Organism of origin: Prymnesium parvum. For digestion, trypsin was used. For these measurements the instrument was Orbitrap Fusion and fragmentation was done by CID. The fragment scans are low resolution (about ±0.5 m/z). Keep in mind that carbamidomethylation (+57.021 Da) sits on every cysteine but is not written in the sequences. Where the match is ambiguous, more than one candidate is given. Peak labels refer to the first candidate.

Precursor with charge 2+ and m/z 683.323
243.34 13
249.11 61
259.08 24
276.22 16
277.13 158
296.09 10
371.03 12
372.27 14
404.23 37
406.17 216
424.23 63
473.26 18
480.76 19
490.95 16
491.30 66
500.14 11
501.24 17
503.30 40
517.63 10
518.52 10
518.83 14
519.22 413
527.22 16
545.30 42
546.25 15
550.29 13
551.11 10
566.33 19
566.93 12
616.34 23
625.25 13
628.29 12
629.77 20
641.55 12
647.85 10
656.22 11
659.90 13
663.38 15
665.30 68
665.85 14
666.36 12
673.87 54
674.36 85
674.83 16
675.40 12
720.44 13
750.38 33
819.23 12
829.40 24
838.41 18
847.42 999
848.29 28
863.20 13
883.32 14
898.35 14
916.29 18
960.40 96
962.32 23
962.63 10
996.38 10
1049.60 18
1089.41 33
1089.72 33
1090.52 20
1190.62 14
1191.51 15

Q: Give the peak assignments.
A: 404.23 = y3 | 503.30 = y4 | 750.38 = y6 | 847.42 = y7 | 424.23 = y7²⁺ | 960.40 = y8 | 1089.72 = y9 | 545.30 = y9²⁺ | 277.13 = b2 | 406.17 = b3 | 519.22 = b4 | 616.34 = b5 | 962.32 = b8 | 829.40 = y7-H2O | 259.08 = b2-H2O | 249.11 = a2 | 491.30 = a4 | 674.36 = precursor-H2O²⁺ | 848.29 = y7 M+1

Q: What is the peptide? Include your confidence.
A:
1. FEELPSCVQTR	0.99